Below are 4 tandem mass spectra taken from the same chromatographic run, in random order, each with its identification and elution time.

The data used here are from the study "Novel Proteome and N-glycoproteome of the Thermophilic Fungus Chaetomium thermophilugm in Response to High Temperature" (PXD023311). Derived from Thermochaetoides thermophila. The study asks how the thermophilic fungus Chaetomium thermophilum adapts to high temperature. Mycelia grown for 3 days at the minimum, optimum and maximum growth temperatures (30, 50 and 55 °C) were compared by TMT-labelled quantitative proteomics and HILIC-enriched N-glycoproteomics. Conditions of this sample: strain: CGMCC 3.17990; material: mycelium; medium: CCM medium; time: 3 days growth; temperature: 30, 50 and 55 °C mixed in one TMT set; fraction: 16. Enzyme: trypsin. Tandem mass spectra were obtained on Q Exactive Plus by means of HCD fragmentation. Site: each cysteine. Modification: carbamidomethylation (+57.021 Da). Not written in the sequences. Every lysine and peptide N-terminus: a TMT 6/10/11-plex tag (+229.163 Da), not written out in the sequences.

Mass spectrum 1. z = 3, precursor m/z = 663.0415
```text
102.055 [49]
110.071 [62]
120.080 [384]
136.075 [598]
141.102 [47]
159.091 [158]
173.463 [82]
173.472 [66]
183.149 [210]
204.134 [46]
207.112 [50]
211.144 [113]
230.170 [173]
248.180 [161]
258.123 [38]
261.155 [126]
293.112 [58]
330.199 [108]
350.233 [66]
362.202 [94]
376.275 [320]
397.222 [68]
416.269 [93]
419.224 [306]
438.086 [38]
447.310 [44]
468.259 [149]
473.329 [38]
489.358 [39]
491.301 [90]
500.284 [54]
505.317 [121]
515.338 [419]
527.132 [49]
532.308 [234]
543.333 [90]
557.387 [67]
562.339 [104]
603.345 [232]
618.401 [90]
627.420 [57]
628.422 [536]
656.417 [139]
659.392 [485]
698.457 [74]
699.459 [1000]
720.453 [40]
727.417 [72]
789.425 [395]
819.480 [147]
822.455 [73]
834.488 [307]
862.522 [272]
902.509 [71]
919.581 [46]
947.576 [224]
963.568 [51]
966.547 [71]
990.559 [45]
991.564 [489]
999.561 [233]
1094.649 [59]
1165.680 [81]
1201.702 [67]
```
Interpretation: TLLYGGIFAYPADK (90%)
Matched peaks: {"136.08": "imm. Y", "659.39": "y4", "120.08": "imm. F", "376.28": "y1", "834.49": "b6", "947.58": "b7", "230.17": "whole tag", "330.20": "y4++", "562.34": "y3", "491.30": "y2", "1165.68": "b9", "822.46": "y5", "557.39": "b3", "1094.65": "b8", "919.58": "a7", "720.45": "b4"}
Retention time: 32.9 min

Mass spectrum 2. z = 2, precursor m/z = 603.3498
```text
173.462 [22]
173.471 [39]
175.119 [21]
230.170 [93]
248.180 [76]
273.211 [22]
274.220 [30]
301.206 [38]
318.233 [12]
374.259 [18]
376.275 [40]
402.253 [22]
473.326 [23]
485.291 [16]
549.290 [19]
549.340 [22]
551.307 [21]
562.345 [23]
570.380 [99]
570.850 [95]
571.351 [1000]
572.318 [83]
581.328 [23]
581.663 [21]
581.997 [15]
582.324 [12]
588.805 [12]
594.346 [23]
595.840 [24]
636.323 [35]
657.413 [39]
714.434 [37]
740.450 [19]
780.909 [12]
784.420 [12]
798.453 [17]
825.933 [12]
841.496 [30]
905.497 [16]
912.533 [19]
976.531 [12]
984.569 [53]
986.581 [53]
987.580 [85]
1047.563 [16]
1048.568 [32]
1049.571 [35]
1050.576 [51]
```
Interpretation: ATM[Oxidation]SPPK (99%)
Matched peaks: {"571.35": "precursor-CH4SO++", "570.38": "y3", "230.17": "whole tag", "376.28": "y1", "657.41": "y4", "301.21": "b1", "636.32": "b4", "841.50": "y6-CH4SO", "473.33": "y2", "594.35": "precursor-H2O++", "402.25": "b2", "273.21": "a1", "549.29": "b3", "740.45": "y5-CH4SO", "374.26": "a2", "905.50": "y6", "485.29": "b3-CH4SO"}
Retention time: 8.8 min

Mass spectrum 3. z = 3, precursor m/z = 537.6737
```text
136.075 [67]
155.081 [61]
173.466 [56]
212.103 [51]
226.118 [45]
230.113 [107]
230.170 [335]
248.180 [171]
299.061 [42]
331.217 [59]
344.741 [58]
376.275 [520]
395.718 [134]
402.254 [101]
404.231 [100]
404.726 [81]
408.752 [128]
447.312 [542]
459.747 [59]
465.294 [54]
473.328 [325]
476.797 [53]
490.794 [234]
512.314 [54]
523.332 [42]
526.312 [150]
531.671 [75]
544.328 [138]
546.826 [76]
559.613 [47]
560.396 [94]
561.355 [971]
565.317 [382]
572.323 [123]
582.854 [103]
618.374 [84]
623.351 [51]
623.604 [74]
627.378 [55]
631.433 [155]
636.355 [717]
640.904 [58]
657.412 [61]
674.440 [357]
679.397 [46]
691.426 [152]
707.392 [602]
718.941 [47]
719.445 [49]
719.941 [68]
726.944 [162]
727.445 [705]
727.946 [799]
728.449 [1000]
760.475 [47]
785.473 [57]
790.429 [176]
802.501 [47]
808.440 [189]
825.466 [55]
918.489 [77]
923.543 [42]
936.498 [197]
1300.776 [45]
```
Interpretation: TKYEALAK (99%)
Matched peaks: {"447.31": "y2", "376.28": "y1", "230.17": "whole tag", "490.79": "b4++", "631.43": "y4", "526.31": "b5++", "582.85": "b6++", "560.40": "y3", "618.37": "b7++", "531.67": "precursor-H2O+++", "136.08": "imm. Y", "331.22": "b1", "640.90": "y7++", "344.74": "b2++", "760.48": "y5", "923.54": "y6"}
Likely also present: TAYAATQINAK [z=3] - b2 402.25, y3 561.36, b3 565.32, b4 636.36, y4 674.44, b5 707.39, y5 802.50, b6 808.44, b7 936.50
Retention time: 15.7 min

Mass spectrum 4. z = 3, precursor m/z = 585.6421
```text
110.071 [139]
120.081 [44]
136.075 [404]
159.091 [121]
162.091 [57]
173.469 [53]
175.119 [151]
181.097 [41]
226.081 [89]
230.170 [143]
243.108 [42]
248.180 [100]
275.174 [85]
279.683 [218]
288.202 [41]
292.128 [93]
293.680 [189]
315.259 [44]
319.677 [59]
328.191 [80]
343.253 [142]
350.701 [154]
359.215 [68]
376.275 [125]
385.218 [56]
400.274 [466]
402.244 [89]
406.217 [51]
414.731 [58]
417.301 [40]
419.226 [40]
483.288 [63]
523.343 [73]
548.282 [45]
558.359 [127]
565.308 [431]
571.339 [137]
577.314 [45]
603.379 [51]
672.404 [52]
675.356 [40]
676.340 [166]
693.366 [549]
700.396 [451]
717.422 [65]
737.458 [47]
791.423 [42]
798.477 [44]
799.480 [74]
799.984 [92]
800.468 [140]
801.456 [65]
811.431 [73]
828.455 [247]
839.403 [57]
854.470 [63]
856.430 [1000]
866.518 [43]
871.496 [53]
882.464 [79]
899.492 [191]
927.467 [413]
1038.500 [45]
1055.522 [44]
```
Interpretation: LGWNQAYQYNLR (99%)
Matched peaks: {"856.43": "y6", "693.37": "y5", "400.27": "b2", "700.40": "b4", "565.31": "y4", "927.47": "y7", "136.08": "imm. Y", "828.46": "b5", "899.49": "b6", "676.34": "y5-NH3", "175.12": "y1", "230.17": "whole tag", "343.25": "b1", "558.36": "a3", "159.09": "imm. W", "292.13": "internal YQ", "402.24": "y3", "882.46": "b6-NH3", "811.43": "b5-NH3", "839.40": "y6-NH3", "385.22": "y3-NH3", "871.50": "a6", "672.40": "a4", "548.28": "y4-NH3", "1038.50": "y8-NH3", "315.26": "a1", "1055.52": "y8", "243.11": "internal NQ", "288.20": "y2"}
Retention time: 25.5 min